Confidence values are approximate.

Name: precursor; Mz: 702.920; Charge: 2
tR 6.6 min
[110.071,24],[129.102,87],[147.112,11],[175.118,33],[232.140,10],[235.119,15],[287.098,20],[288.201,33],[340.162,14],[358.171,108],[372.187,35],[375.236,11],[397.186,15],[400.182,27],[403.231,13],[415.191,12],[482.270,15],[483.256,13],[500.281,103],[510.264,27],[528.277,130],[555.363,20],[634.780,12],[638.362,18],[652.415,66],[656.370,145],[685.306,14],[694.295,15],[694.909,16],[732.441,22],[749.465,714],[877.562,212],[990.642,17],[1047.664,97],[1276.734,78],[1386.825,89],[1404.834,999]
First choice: KGGDGIKPPPIIGR - almost certain, 99%
Modifications: none | Calculated monoisotopic mass: 1403.8249 Da | Intensity explained: 87% | Measured neutral mass: 1403.825 Da
Annotated peaks:
[110.071,24] (unassigned),[129.102,87] (unassigned),[147.112,11] (unassigned),[175.118,33] (y1),[232.140,10] (y2),[235.119,15] (unassigned),[287.098,20] (int. GGDG),[288.201,33] (unassigned),[340.162,14] (b4-H2O),[358.171,108] (b4),[372.187,35] (unassigned),[375.236,11] (y7++),[397.186,15] (b5-H2O),[400.182,27] (unassigned),[403.231,13] (unassigned),[415.191,12] (b5),[482.270,15] (unassigned),[483.256,13] (unassigned),[500.281,103] (a6),[510.264,27] (b6-H2O),[528.277,130] (b6),[555.363,20] (y5),[634.780,12] (unassigned),[638.362,18] (b7-H2O),[652.415,66] (y6),[656.370,145] (b7),[685.306,14] (unassigned),[694.295,15] (unassigned),[694.909,16] (unassigned),[732.441,22] (y7-NH3),[749.465,714] (y7),[877.562,212] (y8),[990.642,17] (y9),[1047.664,97] (y10),[1276.734,78] (y13),[1386.825,89] (unassigned),[1404.834,999] (parent)

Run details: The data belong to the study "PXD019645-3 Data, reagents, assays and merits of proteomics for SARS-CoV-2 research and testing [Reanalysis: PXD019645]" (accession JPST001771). Sample details: material: cells. For digestion, trypsin was used. Measurements were performed with Orbitrap Fusion Lumos as the instrument.